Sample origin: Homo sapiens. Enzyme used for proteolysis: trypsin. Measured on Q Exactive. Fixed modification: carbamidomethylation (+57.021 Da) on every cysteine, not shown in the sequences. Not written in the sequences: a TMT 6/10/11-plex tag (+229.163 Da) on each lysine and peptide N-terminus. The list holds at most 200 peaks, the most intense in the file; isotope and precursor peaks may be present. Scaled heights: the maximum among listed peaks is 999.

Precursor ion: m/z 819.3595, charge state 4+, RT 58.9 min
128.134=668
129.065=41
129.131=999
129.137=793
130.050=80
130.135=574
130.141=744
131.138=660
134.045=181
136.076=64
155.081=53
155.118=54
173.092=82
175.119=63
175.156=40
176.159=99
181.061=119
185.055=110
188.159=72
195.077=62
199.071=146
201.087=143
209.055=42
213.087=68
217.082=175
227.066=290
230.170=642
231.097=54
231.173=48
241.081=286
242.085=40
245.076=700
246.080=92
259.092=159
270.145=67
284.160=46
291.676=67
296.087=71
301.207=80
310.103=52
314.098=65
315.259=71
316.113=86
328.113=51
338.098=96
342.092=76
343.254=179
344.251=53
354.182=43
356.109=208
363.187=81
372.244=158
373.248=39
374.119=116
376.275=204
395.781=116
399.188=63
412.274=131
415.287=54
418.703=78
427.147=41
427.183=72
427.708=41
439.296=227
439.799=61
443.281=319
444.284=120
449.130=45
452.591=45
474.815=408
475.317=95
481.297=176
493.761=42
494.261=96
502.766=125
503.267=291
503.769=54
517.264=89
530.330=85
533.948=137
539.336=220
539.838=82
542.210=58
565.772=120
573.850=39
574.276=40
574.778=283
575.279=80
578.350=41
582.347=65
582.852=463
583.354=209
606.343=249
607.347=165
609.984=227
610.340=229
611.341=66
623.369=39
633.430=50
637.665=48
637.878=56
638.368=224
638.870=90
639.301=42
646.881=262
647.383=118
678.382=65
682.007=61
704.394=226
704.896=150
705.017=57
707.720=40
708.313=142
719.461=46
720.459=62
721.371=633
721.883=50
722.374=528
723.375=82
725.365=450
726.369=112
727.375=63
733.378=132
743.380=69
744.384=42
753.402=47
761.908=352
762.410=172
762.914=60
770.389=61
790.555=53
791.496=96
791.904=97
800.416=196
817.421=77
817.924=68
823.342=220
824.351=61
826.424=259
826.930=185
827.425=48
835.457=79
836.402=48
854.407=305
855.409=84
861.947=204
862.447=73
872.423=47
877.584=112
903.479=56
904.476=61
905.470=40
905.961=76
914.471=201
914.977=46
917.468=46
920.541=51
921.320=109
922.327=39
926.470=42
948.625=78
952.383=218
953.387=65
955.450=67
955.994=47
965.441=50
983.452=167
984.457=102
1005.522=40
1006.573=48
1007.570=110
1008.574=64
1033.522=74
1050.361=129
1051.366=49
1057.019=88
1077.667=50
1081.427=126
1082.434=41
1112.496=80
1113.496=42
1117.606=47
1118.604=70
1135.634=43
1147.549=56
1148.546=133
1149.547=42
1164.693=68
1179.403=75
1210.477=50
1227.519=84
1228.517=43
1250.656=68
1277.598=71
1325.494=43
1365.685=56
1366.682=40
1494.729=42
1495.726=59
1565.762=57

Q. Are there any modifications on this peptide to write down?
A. Yes. Modification(s): phosphorylation on S2 and phosphorylation on S3.

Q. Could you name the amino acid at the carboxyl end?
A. The residue is lysine (K).

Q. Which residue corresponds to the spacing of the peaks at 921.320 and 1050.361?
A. The separation is 129.041, consistent with glutamate (E) at residue mass 129.043.

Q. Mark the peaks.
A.
| m/z | ion |
|---|---|
| 376.28 | y1 |
| 790.56 | y3 |
| 395.78 | y3++ |
| 877.58 | y4 |
| 439.30 | y4++ |
| 948.63 | y5 |
| 474.82 | y5++ |
| 1077.67 | y6 |
| 539.34 | y6++ |
| 1164.69 | y7 |
| 582.85 | y7++ |
| 646.88 | y8++ |
| 704.39 | y9++ |
| 761.91 | y10++ |
| 826.42 | y11++ |
| 861.95 | y12++ |
| 926.47 | y13++ |
| 343.25 | b1 |
| 921.32 | b5 |
| 1050.36 | b6 |
| 1179.40 | b7 |
| 530.33 | y6-H2O++ |
| 573.85 | y7-H2O++ |
| 637.88 | y8-H2O++ |
| 638.37 | y8-NH3++ |
| 817.42 | y11-H2O++ |
| 917.47 | y13-H2O++ |
| 412.27 | b2-H3PO4 |
| 708.31 | b4-H3PO4 |
| 823.34 | b5-H3PO4 |
| 952.38 | b6-H3PO4 |
| 1081.43 | b7-H3PO4 |
| 1210.48 | b8-H3PO4 |
| 1325.49 | b9-H3PO4 |
| 315.26 | a1 |
| 316.11 | DEA internal |
| 356.11 | EDE-H2O internal |
| 374.12 | EDE internal |
| 230.17 | whole tag |
| 128.13 | reporter |
| 129.13 | reporter |
| 129.14 | reporter |
| 130.14 | reporter |
| 130.14 | reporter |
| 131.14 | reporter |
| 231.17 | whole tag isotope |
| 439.80 | y4++ isotope |
| 475.32 | y5++ isotope |
| 539.84 | y6++ isotope |
| 583.35 | y7++ isotope |
| 638.87 | y8-NH3++ isotope |
| 647.38 | y8++ isotope |
| 704.90 | y9++ isotope |
| 762.41 | y10++ isotope |
| 762.91 | y10++ 2nd isotope |
| 817.92 | y11-H2O++ isotope |
| 824.35 | b5-H3PO4 isotope |
| 826.93 | y11++ isotope |
| 827.43 | y11++ 2nd isotope |
| 862.45 | y12++ isotope |
| 922.33 | b5 isotope |
| 953.39 | b6-H3PO4 isotope |
| 1051.37 | b6 isotope |
| 1082.43 | b7-H3PO4 isotope |

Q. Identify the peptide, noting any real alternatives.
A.
  LS[Phospho]S[Phospho]EDEEEDEAEDDQSEASGKK, 0.99